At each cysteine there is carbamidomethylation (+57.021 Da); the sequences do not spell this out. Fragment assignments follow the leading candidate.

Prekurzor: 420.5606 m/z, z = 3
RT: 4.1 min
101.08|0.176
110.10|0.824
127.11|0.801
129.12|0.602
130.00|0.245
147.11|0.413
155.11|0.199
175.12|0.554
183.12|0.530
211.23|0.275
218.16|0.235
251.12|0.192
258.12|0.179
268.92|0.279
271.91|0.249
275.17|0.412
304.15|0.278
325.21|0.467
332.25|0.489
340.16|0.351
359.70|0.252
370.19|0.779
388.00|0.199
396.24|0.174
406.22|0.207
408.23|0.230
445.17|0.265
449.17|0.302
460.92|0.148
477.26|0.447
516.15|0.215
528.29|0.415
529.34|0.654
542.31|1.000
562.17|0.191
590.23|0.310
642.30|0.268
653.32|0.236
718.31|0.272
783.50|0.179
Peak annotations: 110.10 is H immonium; 129.12 is y1-H2O; 147.11 is y1; 175.12 is a2; 218.16 is y2; 271.91 is y5^2; 332.25 is y3; 340.16 is b3; 359.70 is b6^2; 408.23 is b7^2; 445.17 is y4; 460.92 is y8^2; 477.26 is b4; 529.34 is y9^2; 542.31 is y5; 590.23 is b5; 653.32 is y6-NH3; 718.31 is b6; 783.50 is y7
Best candidate: AMHHLQPLNAK
P(correct): 99%
PTMs: none
Formula: C55H90N18O14S
Share of listed intensity explained: 53%
Bond coverage: 9 of 10
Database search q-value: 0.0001
Residues whose order the peaks leave open: A1-M2

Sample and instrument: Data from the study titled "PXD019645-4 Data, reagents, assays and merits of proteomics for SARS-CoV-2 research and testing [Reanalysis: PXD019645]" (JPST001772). Spectral libraries for DIA and PRM assays of viral proteins were also generated. Proteolytic enzyme: trypsin. The peptides were measured on Orbitrap Fusion Lumos. Fragment tolerance: 0.5 m/z.